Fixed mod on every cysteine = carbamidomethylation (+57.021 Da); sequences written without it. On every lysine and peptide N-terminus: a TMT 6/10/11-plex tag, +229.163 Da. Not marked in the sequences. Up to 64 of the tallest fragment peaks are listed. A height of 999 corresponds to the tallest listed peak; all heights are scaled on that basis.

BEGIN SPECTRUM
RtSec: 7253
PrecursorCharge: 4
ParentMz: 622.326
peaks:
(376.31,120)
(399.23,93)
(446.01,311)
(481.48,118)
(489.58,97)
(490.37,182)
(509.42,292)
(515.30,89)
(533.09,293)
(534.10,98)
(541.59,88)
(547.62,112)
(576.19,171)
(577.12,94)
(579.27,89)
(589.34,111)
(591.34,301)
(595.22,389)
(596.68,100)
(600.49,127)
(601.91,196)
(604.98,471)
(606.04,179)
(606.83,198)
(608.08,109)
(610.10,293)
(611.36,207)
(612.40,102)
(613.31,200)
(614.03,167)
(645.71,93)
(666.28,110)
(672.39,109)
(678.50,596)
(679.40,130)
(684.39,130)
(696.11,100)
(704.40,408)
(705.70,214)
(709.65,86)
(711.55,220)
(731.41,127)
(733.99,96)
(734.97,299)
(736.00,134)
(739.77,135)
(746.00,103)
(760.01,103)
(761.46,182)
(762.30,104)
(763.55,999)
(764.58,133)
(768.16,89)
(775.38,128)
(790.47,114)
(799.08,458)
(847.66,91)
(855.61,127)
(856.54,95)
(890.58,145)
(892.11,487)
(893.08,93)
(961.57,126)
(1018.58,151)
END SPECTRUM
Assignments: 515.30 is y4; 604.98 is y10++; 678.50 is y11++ +M(ox); 734.97 is y12++ +I; 763.55 is y13++ +G; 799.08 is y14++ +A; 892.11 is y16++ +GE; 595.22 is y16+++; 591.34 is b3 +VDF; 704.40 is b4 +L; 761.46 is b5 +G; 890.58 is b6 +E; 961.57 is b7 +A; 1018.58 is b8 +G; 762.30 is b5 13C
Proposed peptide: VDFLGEAGIM(ox)GQFSHHNIIR, firm, 99%
PTMs: oxidation on M10
Monoisotopic mass: 2485.2739 Da
Explained intensity: 43%
Bonds covered: 9 of 19
Protein: Ephrin type-A receptor 2 (EPHA2, P29317)
Location: 658-677
Precursor neutral mass: 2485.275 Da
Residues whose order the peaks leave open: V1-F3, G11-H16, N17-R20

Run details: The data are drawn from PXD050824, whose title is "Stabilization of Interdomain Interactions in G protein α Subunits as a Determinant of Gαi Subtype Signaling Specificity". This sample is of Homo sapiens origin. Digestion: trypsin. Setup: Orbitrap Fusion, CID. Expect fragment mass errors of up to 0.5 m/z.